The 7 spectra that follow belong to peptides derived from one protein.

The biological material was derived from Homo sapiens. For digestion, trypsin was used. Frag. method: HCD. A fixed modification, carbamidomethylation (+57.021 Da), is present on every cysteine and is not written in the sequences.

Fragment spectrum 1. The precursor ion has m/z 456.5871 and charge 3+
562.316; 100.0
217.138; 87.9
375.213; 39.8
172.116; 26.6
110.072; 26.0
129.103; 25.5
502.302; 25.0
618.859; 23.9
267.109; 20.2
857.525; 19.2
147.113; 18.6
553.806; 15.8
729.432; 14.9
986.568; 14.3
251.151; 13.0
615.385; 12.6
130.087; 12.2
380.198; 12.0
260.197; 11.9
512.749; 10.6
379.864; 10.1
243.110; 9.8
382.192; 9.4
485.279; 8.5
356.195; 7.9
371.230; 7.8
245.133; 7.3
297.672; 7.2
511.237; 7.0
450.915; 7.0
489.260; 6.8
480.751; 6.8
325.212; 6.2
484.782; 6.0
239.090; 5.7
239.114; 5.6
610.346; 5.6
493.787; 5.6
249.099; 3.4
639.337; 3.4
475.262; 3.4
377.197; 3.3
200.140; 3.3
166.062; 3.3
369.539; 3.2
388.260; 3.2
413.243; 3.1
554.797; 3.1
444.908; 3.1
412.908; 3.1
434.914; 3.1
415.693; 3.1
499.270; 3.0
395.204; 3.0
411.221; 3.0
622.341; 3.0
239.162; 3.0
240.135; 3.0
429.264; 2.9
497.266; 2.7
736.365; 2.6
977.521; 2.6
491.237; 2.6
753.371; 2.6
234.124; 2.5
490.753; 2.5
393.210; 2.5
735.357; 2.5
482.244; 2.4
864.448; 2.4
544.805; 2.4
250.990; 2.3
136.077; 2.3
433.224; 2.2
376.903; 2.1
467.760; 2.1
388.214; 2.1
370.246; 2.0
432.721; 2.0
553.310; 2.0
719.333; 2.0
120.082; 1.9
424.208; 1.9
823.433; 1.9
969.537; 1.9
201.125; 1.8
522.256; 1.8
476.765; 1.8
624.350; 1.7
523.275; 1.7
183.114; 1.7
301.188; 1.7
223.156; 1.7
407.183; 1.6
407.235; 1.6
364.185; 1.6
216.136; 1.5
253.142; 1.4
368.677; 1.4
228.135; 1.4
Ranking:
#1 MIHEKNINQLK	0.99
Peaks accounted for:
y1: 147.11
y2: 260.20
y3: 388.26
y4: 502.30
y5: 615.39
y6: 729.43
y7: 857.53
y7++: 429.26
y8: 986.57
y8++: 493.79
y9++: 562.32
y9+++: 375.21
y10++: 618.86
y10+++: 412.91
b2: 245.13
b3: 382.19
b4: 511.24
b5: 639.34
b6: 753.37
b8++: 490.75
y1-H2O: 129.10
y1-NH3: 130.09
y3-H2O: 370.25
y3-NH3: 371.23
y4-NH3: 485.28
y8-NH3: 969.54
y8-H2O++: 484.78
y9-H2O++: 553.31
y9-NH3++: 553.81
y10-NH3++: 610.35
b3-H2O: 364.19
b6-H2O: 735.36
b6-NH3++: 368.68
b8-NH3++: 482.24
a2: 217.14
prec-NH3+++: 450.92
internal NI-CO: 200.14
internal IH-CO: 223.16
internal NI: 228.14
internal HE-CO: 239.11
internal NQ: 243.11
internal HE-H2O: 249.10
internal IH: 251.15
internal HE: 267.11
internal INQ: 356.20
internal HEK-H2O: 377.20
internal IHE: 380.20
internal HEK: 395.20
H immonium: 110.07
y10+++ iso1: 413.24

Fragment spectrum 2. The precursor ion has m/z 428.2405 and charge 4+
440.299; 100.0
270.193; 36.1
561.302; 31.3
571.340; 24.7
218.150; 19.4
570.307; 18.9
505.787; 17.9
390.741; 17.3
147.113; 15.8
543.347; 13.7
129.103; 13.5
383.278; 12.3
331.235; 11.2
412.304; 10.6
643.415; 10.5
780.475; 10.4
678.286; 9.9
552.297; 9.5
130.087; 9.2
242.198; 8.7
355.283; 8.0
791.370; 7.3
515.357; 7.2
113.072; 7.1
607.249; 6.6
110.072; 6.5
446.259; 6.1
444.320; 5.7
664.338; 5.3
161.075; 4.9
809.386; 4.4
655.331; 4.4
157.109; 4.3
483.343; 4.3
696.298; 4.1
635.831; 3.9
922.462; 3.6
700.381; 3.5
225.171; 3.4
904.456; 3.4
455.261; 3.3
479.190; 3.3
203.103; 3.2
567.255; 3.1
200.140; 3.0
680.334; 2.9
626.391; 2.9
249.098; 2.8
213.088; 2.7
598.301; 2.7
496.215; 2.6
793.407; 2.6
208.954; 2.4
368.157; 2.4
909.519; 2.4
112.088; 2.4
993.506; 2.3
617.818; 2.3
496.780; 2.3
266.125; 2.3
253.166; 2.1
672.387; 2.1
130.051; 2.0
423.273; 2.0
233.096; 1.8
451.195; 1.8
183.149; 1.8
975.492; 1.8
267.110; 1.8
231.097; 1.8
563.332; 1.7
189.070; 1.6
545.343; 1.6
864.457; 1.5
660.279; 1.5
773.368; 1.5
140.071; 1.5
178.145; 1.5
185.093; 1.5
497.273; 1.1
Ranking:
#1 RLLGMETEHQALLAK	0.99
Peaks accounted for:
y1: 147.11
y2: 218.15
y3: 331.24
y4: 444.32
y5: 515.36
y6: 643.42
y7: 780.48
y7++: 390.74
y8: 909.52
y8++: 455.26
y9++: 505.79
y10++: 570.31
y11++: 635.83
y12++: 664.34
b2: 270.19
b3: 383.28
b4: 440.30
b5: 571.34
b6: 700.38
b10++: 598.30
y1-H2O: 129.10
y1-NH3: 130.09
y2-H2O: 200.14
y6-NH3: 626.39
y8-H2O++: 446.26
y9-H2O++: 496.78
y9-NH3++: 497.27
y10-H2O++: 561.30
y12-H2O++: 655.33
b2-NH3: 253.17
b4-NH3: 423.27
a2: 242.20
a3: 355.28
a4: 412.30
a5: 543.35
a6: 672.39
internal GM-CO: 161.08
internal GM: 189.07
internal ET-CO: 203.10
internal ET-H2O: 213.09
internal ET: 231.10
internal EH-H2O: 249.10
internal HQ: 266.13
internal EH: 267.11
internal TEH: 368.16
internal TEHQ: 496.22
H immonium: 110.07
R-NH3 immonium: 112.09

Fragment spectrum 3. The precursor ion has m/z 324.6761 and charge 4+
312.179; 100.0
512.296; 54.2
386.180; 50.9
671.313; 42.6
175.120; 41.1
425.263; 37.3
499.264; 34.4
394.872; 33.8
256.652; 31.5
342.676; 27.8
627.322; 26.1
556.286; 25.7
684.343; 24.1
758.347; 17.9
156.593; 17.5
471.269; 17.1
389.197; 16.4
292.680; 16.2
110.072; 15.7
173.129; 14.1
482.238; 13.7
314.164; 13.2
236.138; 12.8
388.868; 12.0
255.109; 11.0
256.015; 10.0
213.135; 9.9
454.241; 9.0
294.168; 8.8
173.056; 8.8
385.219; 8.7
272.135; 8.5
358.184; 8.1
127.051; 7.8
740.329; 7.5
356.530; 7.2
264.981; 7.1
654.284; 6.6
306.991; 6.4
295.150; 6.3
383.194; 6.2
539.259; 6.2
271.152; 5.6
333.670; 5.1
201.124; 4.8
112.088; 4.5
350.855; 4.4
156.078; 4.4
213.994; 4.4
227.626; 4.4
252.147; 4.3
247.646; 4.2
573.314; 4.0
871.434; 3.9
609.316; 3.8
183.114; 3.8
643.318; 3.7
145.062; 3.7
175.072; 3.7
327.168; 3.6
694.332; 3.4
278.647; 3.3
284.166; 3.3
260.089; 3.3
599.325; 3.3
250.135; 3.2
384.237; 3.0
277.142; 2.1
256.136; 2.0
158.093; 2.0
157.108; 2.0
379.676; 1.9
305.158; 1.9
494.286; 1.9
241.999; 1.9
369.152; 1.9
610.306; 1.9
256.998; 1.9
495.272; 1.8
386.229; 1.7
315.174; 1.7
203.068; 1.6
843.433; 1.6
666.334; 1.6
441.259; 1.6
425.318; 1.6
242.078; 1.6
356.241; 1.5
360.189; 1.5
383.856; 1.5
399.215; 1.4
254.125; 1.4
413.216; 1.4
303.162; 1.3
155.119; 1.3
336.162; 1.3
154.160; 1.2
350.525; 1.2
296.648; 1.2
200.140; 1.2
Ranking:
#1 LDRNLGDSLHR	0.99
Peaks accounted for:
y1: 175.12
y2: 312.18
y2++: 156.59
y3: 425.26
y3++: 213.14
y4: 512.30
y4++: 256.65
y5: 627.32
y5++: 314.16
y6: 684.34
y6++: 342.68
y7++: 399.22
y9+++: 356.53
y10+++: 394.87
b3: 385.22
b4: 499.26
b4++: 250.14
b8: 871.43
y1-H2O: 157.11
y1-NH3: 158.09
y2-H2O: 294.17
y2-NH3: 295.15
y4-H2O: 494.29
y4-NH3: 495.27
y4-H2O++: 247.65
y5-H2O: 609.32
y5-H2O++: 305.16
y6-H2O: 666.33
y6-H2O++: 333.67
b4-NH3: 482.24
a2: 201.12
a4: 471.27
a8: 843.43
internal GD-CO: 145.06
internal GD: 173.06
internal DS-CO: 175.07
internal DS: 203.07
internal GDS-H2O: 242.08
internal GDS: 260.09
internal RN: 271.15
internal DR: 272.14
internal RNL: 384.24
internal DRN: 386.18
internal RNLG: 441.26
H immonium: 110.07
R-NH3 immonium: 112.09

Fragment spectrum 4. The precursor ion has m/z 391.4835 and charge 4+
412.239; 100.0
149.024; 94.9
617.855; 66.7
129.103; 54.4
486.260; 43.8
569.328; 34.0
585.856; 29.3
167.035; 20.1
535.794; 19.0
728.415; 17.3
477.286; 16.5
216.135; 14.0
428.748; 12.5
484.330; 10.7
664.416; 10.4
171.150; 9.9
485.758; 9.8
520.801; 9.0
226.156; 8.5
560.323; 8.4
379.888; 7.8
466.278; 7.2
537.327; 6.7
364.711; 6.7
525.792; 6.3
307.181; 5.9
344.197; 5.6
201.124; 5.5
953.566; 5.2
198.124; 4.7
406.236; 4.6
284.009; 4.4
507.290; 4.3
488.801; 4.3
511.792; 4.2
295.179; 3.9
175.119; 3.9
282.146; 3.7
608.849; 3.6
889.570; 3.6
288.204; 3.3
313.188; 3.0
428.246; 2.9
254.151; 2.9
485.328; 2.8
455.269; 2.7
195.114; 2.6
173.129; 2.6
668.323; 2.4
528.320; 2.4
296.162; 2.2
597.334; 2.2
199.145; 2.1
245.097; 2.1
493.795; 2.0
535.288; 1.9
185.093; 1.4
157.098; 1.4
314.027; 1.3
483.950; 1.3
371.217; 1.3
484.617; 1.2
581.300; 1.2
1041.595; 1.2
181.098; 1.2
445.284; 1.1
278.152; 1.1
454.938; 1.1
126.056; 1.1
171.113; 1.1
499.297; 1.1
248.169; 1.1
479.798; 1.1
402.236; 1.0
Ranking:
#1 ISKPPSPKPM[Oxidation]PVIR	0.99
Peaks accounted for:
y1: 175.12
y2: 288.20
y4: 484.33
y6: 728.42
y6++: 364.71
y8: 953.57
y8++: 477.29
y9++: 520.80
y10++: 569.33
y10+++: 379.89
y11++: 617.86
y11+++: 412.24
y12+++: 454.94
y13+++: 483.95
b2: 201.12
y6-CH4SO: 664.42
y8-CH4SO: 889.57
y8-CH4SO++: 445.28
y9-CH4SO++: 488.80
y9-H2O++: 511.79
y10-CH4SO++: 537.33
y10-H2O++: 560.32
y11-CH4SO++: 585.86
y11-H2O++: 608.85
a2: 173.13
internal PS-CO: 157.10
internal PS: 185.09
internal PP: 195.11
internal SK-H2O: 198.12
internal SK: 216.14
internal KP: 226.16
internal PM[Oxidation]: 245.10
internal PPS: 282.15
internal SKP-H2O: 295.18
internal SKP: 313.19
internal PPSPK: 507.29

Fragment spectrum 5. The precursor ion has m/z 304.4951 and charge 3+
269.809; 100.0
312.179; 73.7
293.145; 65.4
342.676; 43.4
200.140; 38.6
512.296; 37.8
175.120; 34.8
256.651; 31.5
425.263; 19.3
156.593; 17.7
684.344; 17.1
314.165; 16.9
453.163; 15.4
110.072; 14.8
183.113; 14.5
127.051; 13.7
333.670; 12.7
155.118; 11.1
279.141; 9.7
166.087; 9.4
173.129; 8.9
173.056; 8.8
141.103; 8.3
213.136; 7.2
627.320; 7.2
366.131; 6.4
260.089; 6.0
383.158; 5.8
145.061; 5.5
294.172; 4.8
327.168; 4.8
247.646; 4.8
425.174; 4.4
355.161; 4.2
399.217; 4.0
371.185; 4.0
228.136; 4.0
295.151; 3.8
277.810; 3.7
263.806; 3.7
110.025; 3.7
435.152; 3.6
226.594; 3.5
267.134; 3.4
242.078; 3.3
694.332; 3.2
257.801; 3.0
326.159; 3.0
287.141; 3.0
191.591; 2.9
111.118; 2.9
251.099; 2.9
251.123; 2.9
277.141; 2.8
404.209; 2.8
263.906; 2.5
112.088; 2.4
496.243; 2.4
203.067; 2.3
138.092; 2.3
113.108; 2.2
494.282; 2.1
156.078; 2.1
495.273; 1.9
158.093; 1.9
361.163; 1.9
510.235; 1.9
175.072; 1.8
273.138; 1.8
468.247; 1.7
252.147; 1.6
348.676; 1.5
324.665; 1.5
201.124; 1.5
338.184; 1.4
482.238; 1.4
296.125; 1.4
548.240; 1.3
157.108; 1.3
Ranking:
#1 NLGDSLHR	0.99
Peaks accounted for:
y1: 175.12
y2: 312.18
y2++: 156.59
y3: 425.26
y3++: 213.14
y4: 512.30
y4++: 256.65
y5: 627.32
y5++: 314.17
y6: 684.34
y6++: 342.68
y7++: 399.22
b2: 228.14
y1-H2O: 157.11
y1-NH3: 158.09
y2-NH3: 295.15
y4-H2O: 494.28
y4-NH3: 495.27
y4-H2O++: 247.65
y6-H2O++: 333.67
b4-NH3: 383.16
a2: 200.14
internal GD-CO: 145.06
internal GD: 173.06
internal SL-CO: 173.13
internal DS-CO: 175.07
internal SL-H2O: 183.11
internal SL: 201.12
internal DS: 203.07
internal GDS-H2O: 242.08
internal GDS: 260.09
internal SLH: 338.18
H immonium: 110.07
R-NH3 immonium: 112.09

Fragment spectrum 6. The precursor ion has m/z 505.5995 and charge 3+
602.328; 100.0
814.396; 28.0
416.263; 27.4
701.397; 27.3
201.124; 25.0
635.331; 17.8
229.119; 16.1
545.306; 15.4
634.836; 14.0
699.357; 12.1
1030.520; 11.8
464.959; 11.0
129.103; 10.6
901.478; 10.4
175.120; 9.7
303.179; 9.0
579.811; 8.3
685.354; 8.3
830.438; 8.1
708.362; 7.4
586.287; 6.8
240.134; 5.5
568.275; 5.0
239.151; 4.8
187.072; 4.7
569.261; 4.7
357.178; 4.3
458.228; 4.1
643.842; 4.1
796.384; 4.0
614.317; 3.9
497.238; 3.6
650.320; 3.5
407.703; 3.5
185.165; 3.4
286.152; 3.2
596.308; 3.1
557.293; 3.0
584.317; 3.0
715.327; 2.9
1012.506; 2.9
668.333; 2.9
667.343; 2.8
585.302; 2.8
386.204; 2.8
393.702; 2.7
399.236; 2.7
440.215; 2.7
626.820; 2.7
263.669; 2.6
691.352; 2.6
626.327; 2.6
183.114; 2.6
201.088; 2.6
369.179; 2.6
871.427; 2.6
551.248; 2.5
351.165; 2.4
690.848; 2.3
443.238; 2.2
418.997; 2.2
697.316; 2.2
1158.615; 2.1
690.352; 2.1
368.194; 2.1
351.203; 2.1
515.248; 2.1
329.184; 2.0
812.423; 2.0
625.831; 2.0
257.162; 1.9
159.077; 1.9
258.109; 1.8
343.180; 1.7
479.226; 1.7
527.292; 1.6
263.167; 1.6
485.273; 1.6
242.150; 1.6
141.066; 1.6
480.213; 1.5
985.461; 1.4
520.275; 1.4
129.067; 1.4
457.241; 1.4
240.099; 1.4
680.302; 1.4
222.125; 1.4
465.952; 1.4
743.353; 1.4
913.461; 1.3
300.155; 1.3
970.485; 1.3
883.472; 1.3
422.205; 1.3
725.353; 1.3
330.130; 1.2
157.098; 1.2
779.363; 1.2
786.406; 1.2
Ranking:
#1 VEQKEAEVGELQR	0.99
Peaks accounted for:
y1: 175.12
y2: 303.18
y3: 416.26
y4: 545.31
y5: 602.33
y6: 701.40
y6++: 351.20
y7: 830.44
y8: 901.48
y9: 1030.52
y10: 1158.62
y10++: 579.81
y11++: 643.84
y12++: 708.36
b2: 229.12
b3: 357.18
b4: 485.27
b5: 614.32
b6: 685.35
b6++: 343.18
b7: 814.40
b7++: 407.70
b8: 913.46
b8++: 457.24
b9: 970.49
y2-NH3: 286.15
y3-NH3: 399.24
y4-H2O: 527.29
y5-H2O: 584.32
y5-NH3: 585.30
y7-H2O: 812.42
y8-H2O: 883.47
y9-H2O: 1012.51
y11-H2O++: 634.84
y11-NH3++: 635.33
y12-H2O++: 699.36
b5-H2O: 596.31
b6-H2O: 667.34
b6-NH3: 668.33
b7-H2O: 796.38
a2: 201.12
a3: 329.18
a7: 786.41
internal VG-CO: 129.10
internal VG: 157.10
internal GE-CO: 159.08
internal GE: 187.07
internal EA: 201.09
internal EQ-H2O: 240.10
internal LQ: 242.15
internal QK: 257.16
internal EQ: 258.11
internal AEV: 300.16
internal EAE: 330.13
internal EQK-H2O: 368.19
internal EQK: 386.20
internal KEAE: 458.23
internal EQKE: 515.25

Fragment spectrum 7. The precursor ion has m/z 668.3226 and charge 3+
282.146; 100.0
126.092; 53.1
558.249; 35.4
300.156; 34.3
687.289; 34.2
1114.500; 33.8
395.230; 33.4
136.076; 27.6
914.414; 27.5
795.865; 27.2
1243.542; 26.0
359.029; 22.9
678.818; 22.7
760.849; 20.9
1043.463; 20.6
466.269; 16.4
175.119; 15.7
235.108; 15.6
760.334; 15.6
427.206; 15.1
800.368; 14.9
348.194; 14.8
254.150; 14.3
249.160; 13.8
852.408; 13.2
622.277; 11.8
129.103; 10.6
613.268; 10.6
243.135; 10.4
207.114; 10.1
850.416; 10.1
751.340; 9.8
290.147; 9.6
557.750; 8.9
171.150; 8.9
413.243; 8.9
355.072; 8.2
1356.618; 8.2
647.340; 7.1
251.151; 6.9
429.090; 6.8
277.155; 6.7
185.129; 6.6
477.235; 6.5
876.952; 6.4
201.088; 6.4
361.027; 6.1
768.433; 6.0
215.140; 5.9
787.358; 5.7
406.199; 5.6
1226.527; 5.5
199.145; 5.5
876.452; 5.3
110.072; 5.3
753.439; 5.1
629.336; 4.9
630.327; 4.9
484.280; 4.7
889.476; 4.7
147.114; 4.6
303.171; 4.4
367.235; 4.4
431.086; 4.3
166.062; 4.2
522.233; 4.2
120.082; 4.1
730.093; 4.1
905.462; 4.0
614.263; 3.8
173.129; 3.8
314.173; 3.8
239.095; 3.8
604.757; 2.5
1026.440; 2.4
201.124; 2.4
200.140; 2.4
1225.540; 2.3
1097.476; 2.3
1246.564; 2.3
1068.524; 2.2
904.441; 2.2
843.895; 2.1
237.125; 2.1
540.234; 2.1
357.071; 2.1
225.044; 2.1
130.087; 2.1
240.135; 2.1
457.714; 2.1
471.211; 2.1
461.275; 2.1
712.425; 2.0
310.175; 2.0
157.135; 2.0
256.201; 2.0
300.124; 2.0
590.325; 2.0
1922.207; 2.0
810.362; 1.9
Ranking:
#1 [Acetyl]-EKIAYLEAENLEMHDR	0.99
Peaks accounted for:
y1: 175.12
y2: 290.15
y3: 427.21
y4: 558.25
y5: 687.29
y6: 800.37
y7: 914.41
y7++: 457.71
y8: 1043.46
y8++: 522.23
y9: 1114.50
y9++: 557.75
y10: 1243.54
y10++: 622.28
y11: 1356.62
y11++: 678.82
y12++: 760.33
y13++: 795.87
y14++: 852.41
b2: 300.16
b3: 413.24
b4: 484.28
b5: 647.34
b7: 889.48
y4-H2O: 540.23
y8-NH3: 1026.44
y9-NH3: 1097.48
y10-H2O: 1225.54
y10-NH3: 1226.53
y10-H2O++: 613.27
y12-H2O++: 751.34
y13-NH3++: 787.36
y14-NH3++: 843.90
b2-H2O: 282.15
b3-H2O: 395.23
b4-H2O: 466.27
b5-H2O: 629.34
internal IA-CO: 157.14
internal IA: 185.13
internal EA: 201.09
internal AY-CO: 207.11
internal LE-CO: 215.14
internal AY: 235.11
internal LE: 243.14
internal YL-CO: 249.16
internal YL: 277.16
internal LEA: 314.17
internal IAY: 348.19
internal YLE: 406.20
internal IAYL: 461.28
internal AYLE: 477.24
H immonium: 110.07
Y immonium: 136.08

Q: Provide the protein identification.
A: Tuftelin (TUFT1, Q9NNX1).

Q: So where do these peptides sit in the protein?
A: MIHEKNINQLK (90-100), LDRNLGDSLHR (124-134), NLGDSLHR (127-134), VEQKEAEVGELQR (222-234), RLLGMETEHQALLAK (235-249), EKIAYLEAENLEMHDR (328-343), ISKPPSPKPMPVIR (373-386).

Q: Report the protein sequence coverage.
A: Covered: 80 of 390 residues = 21%.